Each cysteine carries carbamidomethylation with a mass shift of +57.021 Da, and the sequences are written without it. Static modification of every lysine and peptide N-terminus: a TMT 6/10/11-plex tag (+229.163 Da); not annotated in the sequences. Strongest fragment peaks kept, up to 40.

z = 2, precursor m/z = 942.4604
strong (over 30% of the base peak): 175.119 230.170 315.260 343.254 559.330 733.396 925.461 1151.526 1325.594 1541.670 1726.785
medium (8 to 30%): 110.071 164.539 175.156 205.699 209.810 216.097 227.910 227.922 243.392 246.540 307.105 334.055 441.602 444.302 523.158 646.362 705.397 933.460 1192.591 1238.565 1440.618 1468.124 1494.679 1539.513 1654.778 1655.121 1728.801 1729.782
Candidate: LTDSSPSSTSTSNSQR (probable, 90%)
Modifications: only the fixed ones
Theoretical neutral mass: 1882.9071 Da
Source protein: Centrosome-associated protein 350 (CEP350, Q5VT06)
Residues: 254-269
Residues whose order the peaks leave open: P6-S10, T11-Q15
Marked peaks: 230.170: intact tag, 559.330: b3, 1325.594: y13, 1151.526: y11, 1541.670: y15, 343.254: b1, 175.119: y1, 315.260: a1, 733.396: b5, 933.460: parent-H2O^2, 646.362: b4, 1440.618: y14, 705.397: a5, 1192.591: b10, 216.097: int(SQ), 1238.565: y12, 444.302: b2

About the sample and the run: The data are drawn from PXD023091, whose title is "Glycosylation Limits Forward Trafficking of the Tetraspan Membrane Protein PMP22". The sample under study is from Homo sapiens. Recorded for this sample: strain: HEK293; material: cell lysate; treatment: anti-myc co-immunoprecipitation (PMP22 bait); extract: anti-myc immunoprecipitate; method: TMT 6-plex, MudPIT LC-MS/MS. The peptides result from digestion with trypsin. The technique used to fragment the peptides was HCD.